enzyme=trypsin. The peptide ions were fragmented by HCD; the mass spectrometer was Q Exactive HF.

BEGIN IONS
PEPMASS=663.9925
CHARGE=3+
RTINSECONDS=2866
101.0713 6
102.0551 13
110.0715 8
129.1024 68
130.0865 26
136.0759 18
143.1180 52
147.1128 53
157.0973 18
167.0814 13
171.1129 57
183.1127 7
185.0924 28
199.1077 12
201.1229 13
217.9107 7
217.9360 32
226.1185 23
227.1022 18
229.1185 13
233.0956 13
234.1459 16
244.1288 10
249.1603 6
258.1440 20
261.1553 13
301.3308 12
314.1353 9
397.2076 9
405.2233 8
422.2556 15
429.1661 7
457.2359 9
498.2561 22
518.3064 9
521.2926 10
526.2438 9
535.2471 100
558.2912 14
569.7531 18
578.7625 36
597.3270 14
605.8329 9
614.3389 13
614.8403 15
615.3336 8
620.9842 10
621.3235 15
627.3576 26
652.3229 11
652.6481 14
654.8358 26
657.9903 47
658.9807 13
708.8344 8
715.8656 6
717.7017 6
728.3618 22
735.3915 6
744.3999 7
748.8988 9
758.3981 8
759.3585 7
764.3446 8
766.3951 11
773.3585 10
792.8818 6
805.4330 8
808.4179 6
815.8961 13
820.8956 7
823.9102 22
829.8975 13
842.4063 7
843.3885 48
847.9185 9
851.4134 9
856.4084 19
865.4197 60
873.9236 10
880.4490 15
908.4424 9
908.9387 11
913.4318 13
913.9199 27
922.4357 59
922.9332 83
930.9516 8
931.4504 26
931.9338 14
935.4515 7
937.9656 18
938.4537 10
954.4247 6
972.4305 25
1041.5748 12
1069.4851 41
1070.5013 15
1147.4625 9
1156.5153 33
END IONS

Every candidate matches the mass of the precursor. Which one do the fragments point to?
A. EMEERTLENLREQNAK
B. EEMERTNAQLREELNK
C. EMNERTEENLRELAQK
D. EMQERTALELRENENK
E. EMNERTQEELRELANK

The answer is E. For the b and y ions, the match counts are 4 for A, 5 for B, 5 for C, 5 for D and 12 for E.

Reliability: 0.99
Matched peaks: 101.0713: immonium Q, 102.0551: a(1), 129.1024: y(1)-H2O, 130.0865: y(1)-NH3, 147.1128: y(1), 233.0956: a(2), 244.1288: y(2)-NH3, 261.1553: y(2), 422.2556: y(7)++, 615.3336: y(10)++, 620.9842: y(15)+++, 621.3235: y(15)+++ 13C, 657.9903: precursor-H2O+++, 708.8344: b(11)++, 735.3915: y(12)-NH3++, 764.3446: b(12)-H2O++, 773.3585: b(12)++, 808.4179: y(13)++, 820.8956: b(13)-H2O++, 829.8975: b(13)++, 856.4084: b(14)-H2O++, 865.4197: b(14)++, 913.4318: b(15)-H2O++, 913.9199: b(15)-NH3++, 922.4357: b(15)++, 922.9332: b(15)++ 13C, 930.9516: y(15)++, 1147.4625: b(9)